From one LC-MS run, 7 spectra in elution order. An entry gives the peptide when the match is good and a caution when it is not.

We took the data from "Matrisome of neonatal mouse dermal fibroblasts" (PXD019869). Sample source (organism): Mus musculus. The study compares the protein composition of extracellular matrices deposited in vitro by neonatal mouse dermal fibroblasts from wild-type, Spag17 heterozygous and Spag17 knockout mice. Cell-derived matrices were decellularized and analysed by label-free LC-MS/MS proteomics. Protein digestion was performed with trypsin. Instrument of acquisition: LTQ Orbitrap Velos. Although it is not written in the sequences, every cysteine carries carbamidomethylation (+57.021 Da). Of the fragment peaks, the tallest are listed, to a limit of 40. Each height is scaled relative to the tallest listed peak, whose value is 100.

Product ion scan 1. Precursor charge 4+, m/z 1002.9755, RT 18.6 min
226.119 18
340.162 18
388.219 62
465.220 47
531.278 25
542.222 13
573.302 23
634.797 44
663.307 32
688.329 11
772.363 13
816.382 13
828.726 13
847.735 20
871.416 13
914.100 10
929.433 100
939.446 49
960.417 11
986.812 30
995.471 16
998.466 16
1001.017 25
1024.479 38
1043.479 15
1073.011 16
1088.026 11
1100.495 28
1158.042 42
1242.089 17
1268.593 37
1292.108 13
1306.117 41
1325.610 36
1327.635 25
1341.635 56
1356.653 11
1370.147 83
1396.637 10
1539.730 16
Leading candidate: no peptide assigned

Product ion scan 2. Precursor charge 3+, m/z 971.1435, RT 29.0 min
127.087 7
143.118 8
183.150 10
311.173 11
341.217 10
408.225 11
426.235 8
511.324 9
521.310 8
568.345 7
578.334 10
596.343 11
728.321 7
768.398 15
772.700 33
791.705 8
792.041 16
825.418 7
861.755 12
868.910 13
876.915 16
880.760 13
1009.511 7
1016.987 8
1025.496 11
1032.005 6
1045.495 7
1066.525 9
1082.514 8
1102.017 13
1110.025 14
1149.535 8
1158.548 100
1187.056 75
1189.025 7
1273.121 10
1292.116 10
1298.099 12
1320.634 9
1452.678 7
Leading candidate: GLTGPIGP(+15.99)P(+15.99)GPAGAP(+15.99)GDKGEAGPSGPP(+15.99)GPTGAR
Conf.: 0.30
Peak identities:
ion	m/z
y8	768.398
y9	825.418
y11	1009.511
y12	1066.525
y19++	868.910
y23++	1016.987
y24++	1045.495
y25++	1102.017
y26++	1158.548
y27++	1187.056
y29++	1292.116
y30++	1320.634
y30+++	880.760
b5	426.235
b7	596.343
y26-H2O++	1149.535
b4-H2O	311.173
b5-H2O	408.225
b6-H2O	521.310
b7-H2O	578.334
a2	143.118
a7	568.345

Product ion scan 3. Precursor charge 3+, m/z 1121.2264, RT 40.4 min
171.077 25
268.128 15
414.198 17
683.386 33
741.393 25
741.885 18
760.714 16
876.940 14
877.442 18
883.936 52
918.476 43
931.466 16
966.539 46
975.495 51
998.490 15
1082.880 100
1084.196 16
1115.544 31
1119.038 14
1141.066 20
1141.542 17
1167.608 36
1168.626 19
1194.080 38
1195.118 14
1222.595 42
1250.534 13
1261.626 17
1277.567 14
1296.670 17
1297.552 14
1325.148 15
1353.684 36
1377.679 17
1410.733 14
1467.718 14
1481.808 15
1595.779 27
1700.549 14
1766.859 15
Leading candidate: DGPRGPAGPIGPP(+15.99)GPAGQP(+15.99)GDKGEGGSP(+15.99)GLP(+15.99)GIAGPR
Conf.: 0.30
Peak identities:
ion	m/z
y7	683.386
y10	966.539
y13	1167.608
y14	1296.670
y15	1353.684
y16++	741.393
y19	1766.859
y19++	883.936
y26++	1194.080
y27++	1222.595
y36+++	1082.880
b10	918.476
b11	975.495
b16	1410.733
b17	1467.718
b18	1595.779
prec-NH3+++	1115.544
internal-P(+15.99)G	171.077
internal-GPP(+15.99)	268.128
internal-P(+15.99)GDK	414.198

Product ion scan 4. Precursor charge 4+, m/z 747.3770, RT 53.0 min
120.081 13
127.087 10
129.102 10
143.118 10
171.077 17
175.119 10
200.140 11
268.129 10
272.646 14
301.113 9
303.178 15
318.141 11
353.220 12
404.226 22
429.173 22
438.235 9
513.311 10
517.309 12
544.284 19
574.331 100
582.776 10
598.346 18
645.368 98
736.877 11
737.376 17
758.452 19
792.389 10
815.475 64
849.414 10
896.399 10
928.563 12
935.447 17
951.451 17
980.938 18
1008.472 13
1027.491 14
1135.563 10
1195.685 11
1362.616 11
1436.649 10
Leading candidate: KAFLNAIMRWGMPPQDAFNSHWLVR selected as M+1
Conf.: 0.45
Close rivals: KAFLNAIMRWGMPPQDAFN(+0.98)SHWLVR (confidence 0.20); KAFLNAIMRWGMPPQ(+0.98)DAFNSHWLVR (confidence 0.05)
Peak identities for the leading candidate:
ion	m/z
y1	175.119
y14++	849.414
b2	200.140
b5	574.331
b6	645.368
b7	758.452
Imm-F	120.081

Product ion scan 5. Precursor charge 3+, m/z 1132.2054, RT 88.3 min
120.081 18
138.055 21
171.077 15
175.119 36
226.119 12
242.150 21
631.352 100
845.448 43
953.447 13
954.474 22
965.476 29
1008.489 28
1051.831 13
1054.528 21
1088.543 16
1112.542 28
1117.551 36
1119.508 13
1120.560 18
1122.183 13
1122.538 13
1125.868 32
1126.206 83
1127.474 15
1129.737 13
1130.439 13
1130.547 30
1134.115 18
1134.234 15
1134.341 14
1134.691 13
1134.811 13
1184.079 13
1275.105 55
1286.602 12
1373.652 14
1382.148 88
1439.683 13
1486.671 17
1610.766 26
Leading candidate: LQEEMLQREEAESTLQSFRQDVDNASLAR selected as M+1
Conf.: 0.90
PTMs: none; Order not shown by the fragments: L1-Q2, E4-E10, A11-E12, S13-R19, Q20-D21, V22-D23, N24-A28
Peak identities:
ion	m/z
y1	175.119
y6	631.352
y8	845.448
y10	1088.543
y17++	954.474
y19++	1054.528
y26+++	1008.489
b2	242.150
b10	1286.602
b12	1486.671
b21++	1275.105
b23++	1382.148
b23-NH3++	1373.652
prec-H2O+++	1125.868
prec-NH3+++	1126.206
Imm-F	120.081

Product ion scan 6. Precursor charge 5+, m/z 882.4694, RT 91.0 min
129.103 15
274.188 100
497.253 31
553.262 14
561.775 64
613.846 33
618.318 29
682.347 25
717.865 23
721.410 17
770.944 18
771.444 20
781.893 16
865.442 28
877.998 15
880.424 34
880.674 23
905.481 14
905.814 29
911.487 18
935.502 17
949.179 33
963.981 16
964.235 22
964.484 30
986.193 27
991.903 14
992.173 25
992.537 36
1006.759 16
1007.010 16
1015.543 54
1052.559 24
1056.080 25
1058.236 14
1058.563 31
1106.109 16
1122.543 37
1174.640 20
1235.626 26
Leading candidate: KLHDEEIQELQAQIQEQHVQIDVDVSKPDLTAALRDVR selected as M+1
Conf.: 0.80
Peak identities:
ion	m/z
y2	274.188
y11++	613.846
y13++	721.410
y14++	770.944
y16++	877.998
y17++	935.502
y19++	1056.080
y24+++	911.487
y25+++	949.179
y27+++	1015.543
y28+++	1058.236
b7	865.442
b8++	497.253
b9	1122.543
b9++	561.775
b10	1235.626
b10++	618.318
b11++	682.347
b12++	717.865
b13++	781.893
b9-NH3++	553.262
y14++ M+1	771.444
y28+++ M+1	1058.563

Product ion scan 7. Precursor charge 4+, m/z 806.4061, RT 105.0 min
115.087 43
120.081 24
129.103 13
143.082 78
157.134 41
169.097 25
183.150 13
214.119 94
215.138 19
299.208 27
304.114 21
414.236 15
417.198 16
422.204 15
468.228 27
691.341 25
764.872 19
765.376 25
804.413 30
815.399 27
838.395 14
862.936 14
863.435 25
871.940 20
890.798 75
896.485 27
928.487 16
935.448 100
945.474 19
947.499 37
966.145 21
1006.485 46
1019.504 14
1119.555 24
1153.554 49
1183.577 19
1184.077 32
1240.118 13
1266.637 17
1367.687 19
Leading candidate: AAAITSDLLESLGRDGHFTLFAPTNEAFEK selected as M+1
Conf.: 0.30
Close rivals: AAAITSDLLESLGR(+0.98)DGHFTLFAPTNEAFEK (confidence 0.05)
Peak identities for the leading candidate:
ion	m/z
y7	838.395
y8	935.448
y8++	468.228
y9	1006.485
y10	1153.554
y11	1266.637
y12	1367.687
y21++	1183.577
y22++	1240.118
b2	143.082
b3	214.119
y1-H2O	129.103
a2	115.087
internal-AP	169.097
internal-IT	215.138
internal-TSD	304.114
internal-ITSD	417.198
Imm-F	120.081
y21++ M+1	1184.077